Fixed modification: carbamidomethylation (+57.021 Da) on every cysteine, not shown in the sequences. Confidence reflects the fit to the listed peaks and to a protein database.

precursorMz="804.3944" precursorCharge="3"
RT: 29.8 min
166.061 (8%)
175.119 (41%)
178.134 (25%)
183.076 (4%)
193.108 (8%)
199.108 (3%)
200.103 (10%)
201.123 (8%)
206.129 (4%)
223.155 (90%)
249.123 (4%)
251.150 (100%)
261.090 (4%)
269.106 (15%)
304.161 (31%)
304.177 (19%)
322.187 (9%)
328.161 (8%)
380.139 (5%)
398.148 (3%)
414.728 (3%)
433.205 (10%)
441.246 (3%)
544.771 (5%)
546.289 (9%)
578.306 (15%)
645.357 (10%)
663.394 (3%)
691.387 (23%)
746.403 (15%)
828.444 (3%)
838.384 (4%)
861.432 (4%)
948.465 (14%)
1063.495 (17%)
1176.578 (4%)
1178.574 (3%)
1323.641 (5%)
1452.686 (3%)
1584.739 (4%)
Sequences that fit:
#1 HLAQQLHMEFLDSDTVIEER	confident, 99%
Modifications: none; Formula: C104H163N29O35S; Calculated monoisotopic mass: 2410.1587 Da; Mass error: +1.1 ppm; Intensity explained: 88%; Cleavages seen: 17 of 19; Protein match: Shikimate kinase (aroK, A0A191W6Q0); Organism: Vibrio anguillarum; Precursor neutral mass: 2410.161 Da; Order not fixed by the main ion series: H1-L2
Assignments:
  175.119 y1
  200.103 int. AQ
  201.123 int. TV
  223.155 a2
  251.150 b2
  261.090 int. ME
  269.106 int. HM
  304.161 y2
  304.177 b3-H2O
  322.187 b3
  328.161 int. AQQ
  380.139 int. HME-H2O
  398.148 int. HME
  414.728 b7^2+
  433.205 y3
  441.246 int. LAQQ
  544.771 b9^2+
  546.289 y4
  578.306 b5
  645.357 y5
  663.394 a6
  691.387 b6
  746.403 y6
  828.444 b7
  861.432 y7
  948.465 y8
  1063.495 y9
  1176.578 y10
  1323.641 y11
  1452.686 y12

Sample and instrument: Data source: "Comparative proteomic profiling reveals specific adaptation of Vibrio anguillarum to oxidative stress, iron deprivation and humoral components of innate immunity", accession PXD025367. The sample under study is from Vibrio anguillarum. Proteins were digested with trypsin. MS instrument: Q Exactive | fragmentation: HCD.